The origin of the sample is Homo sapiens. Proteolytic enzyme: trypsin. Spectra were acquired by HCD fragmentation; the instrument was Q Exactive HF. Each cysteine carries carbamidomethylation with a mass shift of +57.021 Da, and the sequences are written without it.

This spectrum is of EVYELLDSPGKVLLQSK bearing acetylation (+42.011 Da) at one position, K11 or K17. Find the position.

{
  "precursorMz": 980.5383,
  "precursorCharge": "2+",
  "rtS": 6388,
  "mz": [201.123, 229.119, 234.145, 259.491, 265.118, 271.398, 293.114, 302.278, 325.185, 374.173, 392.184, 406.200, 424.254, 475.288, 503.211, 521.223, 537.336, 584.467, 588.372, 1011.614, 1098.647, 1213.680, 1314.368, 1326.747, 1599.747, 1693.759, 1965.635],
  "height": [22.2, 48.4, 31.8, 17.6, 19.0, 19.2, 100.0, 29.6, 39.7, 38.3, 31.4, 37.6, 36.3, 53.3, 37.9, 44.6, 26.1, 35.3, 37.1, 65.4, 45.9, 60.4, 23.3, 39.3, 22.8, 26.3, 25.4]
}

Judged by y2 at 234.145, y4 at 475.288 and y5 at 588.372, the fit is to K11 and not to K17. With the modification at K11, the peptide reads EVYELLDSPGK[+42.0106]VLLQSK.

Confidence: 0.99
What each peak is:
ion	m/z
y2	234.145
y4	475.288
y5	588.372
y9	1011.614
y10	1098.647
y11	1213.680
b2	229.119
b3	392.184
b4	521.223
b3-H2O	374.173
b4-H2O	503.211
a2	201.123
internal-YE-CO	265.118
internal-YE	293.114
internal-PGK[+42.0106]	325.185
internal-YEL	406.200
internal-PGK[+42.0106]V	424.254
internal-PGK[+42.0106]VL	537.336